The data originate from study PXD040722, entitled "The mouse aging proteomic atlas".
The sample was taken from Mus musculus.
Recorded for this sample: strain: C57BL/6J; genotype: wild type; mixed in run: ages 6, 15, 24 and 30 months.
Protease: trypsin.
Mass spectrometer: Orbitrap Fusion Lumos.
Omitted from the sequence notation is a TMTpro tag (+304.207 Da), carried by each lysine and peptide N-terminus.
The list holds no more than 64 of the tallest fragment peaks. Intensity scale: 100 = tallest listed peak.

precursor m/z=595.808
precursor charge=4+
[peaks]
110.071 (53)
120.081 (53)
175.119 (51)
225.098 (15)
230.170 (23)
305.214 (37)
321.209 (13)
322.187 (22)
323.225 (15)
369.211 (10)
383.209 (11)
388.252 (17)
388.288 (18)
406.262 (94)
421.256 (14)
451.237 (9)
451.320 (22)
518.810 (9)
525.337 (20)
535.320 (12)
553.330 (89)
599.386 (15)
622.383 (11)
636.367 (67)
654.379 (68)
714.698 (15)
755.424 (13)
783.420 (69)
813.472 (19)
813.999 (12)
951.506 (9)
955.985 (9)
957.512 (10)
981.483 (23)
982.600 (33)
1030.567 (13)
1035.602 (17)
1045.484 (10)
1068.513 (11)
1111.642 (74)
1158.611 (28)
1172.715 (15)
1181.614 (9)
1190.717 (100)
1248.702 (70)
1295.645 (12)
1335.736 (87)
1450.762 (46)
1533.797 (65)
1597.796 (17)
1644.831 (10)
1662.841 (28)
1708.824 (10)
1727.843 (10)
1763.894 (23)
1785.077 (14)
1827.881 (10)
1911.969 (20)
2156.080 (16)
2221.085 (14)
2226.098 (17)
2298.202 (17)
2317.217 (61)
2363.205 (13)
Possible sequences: {"TFTEM(ox)DSHEEKVFR": "confident"}
Modifications: oxidation on M5 | Formula: C92[13C]14H164N22[15N]4O33S | Calculated mass: 2379.2026 Da | Intensity explained: 65% | Bonds covered: 12 of 13 | Protein match: Coatomer subunit delta (Arcn1, Q5XJY5) | Order taken from the database: E10-K11
Fragment annotation:
ion	m/z
imm(H)	110.071
imm(F)	120.081
y1	175.119
int SH	225.098
intact tag	305.214
y2	322.187
b1	406.262
y3	421.256
a2	525.337
b2-H2O	535.320
b2	553.330
b3-H2O	636.367
b3	654.379
a4	755.424
b4	783.420
b6-CH4SO	981.483
y5	982.600
b6	1045.484
b7-CH4SO	1068.513
y6	1111.642
y7	1248.702
y8	1335.736
y9	1450.762
y10-CH4SO	1533.797
y10	1597.796
y11-CH4SO	1662.841
y11-H2O	1708.824
y12-CH4SO	1763.894
y12	1827.881